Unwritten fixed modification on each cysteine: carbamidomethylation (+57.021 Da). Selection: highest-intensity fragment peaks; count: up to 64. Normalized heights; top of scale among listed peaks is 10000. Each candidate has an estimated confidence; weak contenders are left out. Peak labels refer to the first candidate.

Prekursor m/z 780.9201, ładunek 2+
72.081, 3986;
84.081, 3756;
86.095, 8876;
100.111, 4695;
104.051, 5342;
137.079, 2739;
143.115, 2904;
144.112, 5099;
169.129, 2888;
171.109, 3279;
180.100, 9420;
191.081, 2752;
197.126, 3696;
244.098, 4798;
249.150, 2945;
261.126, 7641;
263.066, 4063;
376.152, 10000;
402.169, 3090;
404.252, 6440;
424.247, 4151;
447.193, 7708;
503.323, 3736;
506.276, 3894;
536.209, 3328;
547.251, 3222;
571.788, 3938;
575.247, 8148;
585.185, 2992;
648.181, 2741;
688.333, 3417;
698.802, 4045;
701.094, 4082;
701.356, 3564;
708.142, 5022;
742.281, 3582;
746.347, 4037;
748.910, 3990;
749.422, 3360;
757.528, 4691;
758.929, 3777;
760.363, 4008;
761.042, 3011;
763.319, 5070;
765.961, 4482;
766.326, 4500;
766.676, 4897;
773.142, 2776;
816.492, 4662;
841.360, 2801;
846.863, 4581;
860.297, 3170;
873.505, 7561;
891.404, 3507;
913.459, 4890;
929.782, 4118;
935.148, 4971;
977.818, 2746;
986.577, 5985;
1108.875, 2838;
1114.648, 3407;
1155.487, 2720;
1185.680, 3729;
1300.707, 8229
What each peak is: 72.081 imm. V, 84.081 imm. K-NH3, 86.095 imm. L/I, 104.051 imm. M, 261.126 b2, 376.152 b3, 404.252 y4, 447.193 b4, 503.323 y5, 547.251 a6, 575.247 b6, 688.333 b7, 816.492 y8, 873.505 y9, 986.577 y10, 1114.648 y12, 1185.680 y13, 1300.707 y14
Sequences that fit: {"IM(ox)DAGALGAEIVLSGK": "near certain"}
Modified residues: oxidation on M2
Formula: C67H117N17O23S
Precursor mass error: +1.8 ppm
Matched intensity: 37%
Bond coverage: 8 of 15
Protein: Small ribosomal subunit protein uS3 (rps3P, I3R7Q3)
Protein's organism: Haloferax mediterranei
Neutral mass: 1559.826 Da
Order not fixed by the main ion series: I1-M2, G5-A6, A9-I11, L13-K16

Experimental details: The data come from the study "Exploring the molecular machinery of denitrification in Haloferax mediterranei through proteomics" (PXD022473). The sample derives from Haloferax mediterranei ATCC 33500. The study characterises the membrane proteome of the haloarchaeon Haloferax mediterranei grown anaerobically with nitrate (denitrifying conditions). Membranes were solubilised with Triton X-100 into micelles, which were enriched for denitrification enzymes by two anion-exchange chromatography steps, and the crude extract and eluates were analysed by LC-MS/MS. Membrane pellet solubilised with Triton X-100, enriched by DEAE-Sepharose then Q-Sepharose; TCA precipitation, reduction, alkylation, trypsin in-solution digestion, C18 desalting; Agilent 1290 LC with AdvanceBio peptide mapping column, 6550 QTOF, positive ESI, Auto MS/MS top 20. Sample conditions: strain: R-4 (ATCC 33500); material: membrane fraction (detergent micelles); genotype: wild type; treatment: anaerobic with 50 mM nitrate (denitrifying); time: 6 days anaerobic incubation; medium: 20% salt water with 0.5% yeast extract; extract: Triton X-100 solubilised membrane proteins; method: reversed-phase peptide LC, positive ESI QTOF, Auto MS/MS. Digest: trypsin. Ion dissociation was performed by CID.